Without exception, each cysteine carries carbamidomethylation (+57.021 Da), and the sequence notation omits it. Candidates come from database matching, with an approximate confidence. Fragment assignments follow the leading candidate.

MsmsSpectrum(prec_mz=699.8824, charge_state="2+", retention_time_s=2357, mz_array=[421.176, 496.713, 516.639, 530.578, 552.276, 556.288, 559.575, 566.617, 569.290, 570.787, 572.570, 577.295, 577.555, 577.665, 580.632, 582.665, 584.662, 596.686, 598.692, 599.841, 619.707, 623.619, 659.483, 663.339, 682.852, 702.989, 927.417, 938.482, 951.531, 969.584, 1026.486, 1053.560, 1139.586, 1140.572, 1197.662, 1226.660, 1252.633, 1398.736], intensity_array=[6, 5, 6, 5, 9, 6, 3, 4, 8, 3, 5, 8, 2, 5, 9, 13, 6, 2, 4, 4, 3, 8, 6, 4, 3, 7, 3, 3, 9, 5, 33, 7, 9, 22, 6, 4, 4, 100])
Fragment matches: 969.58: y8 | 1197.66: y10 | 927.42: b8 | 1026.49: b9 | 1139.59: b10 | 1252.63: b11
Candidates:
- SNDIPREDVLIK (confidence 98%)
PTMs: none
Monoisotopic mass: 1397.7514 Da
Explained intensity: 17%

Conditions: The proteins had been digested by trypsin. Spectra from timsTOF Pro.